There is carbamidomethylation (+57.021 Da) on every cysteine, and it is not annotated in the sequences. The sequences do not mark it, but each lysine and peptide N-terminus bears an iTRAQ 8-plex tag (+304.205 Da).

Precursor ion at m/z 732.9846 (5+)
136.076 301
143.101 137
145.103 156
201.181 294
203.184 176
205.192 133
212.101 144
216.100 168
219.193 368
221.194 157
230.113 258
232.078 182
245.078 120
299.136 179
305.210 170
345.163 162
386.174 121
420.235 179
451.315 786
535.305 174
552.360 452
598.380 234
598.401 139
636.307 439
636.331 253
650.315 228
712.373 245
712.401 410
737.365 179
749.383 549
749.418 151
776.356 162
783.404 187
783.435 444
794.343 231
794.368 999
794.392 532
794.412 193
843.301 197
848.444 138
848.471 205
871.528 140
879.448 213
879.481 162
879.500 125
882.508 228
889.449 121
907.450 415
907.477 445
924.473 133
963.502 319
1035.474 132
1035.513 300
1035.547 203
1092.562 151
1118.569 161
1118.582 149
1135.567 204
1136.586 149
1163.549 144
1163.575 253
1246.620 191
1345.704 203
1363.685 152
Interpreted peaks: int. CAL (345.163); y1 (451.315); b2 (535.305); y2 (552.360); y3 (712.401); b4 (737.365); y4 (783.435); b5 (794.392); a6 (879.481); y5 (882.508); b6-H2O (889.449); b6 (907.477); b7 (1035.513); b8-H2O (1118.569); b8 (1136.586); b9-H2O (1246.620); b10-H2O (1345.704); b10 (1363.685)
Sequence: TEDSGLQTQVIAAATQCALSTSQLVACTK, 90%
PTMs: only the fixed ones; Monoisotopic mass: 3659.8960 Da; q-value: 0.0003; Order not fixed by the main ion series: T1-E2, D3-S4, Q9-V10, I11-L24

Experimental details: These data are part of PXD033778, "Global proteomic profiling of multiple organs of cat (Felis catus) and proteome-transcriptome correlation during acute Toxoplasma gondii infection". Sample species: Felis catus. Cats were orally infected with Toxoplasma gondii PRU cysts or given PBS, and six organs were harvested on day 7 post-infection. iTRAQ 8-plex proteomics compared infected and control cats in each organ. Recorded for this sample: time: 7 days post-infection. Proteins were cut into peptides with trypsin. The mass spectrometer used for acquisition was TripleTOF 5600.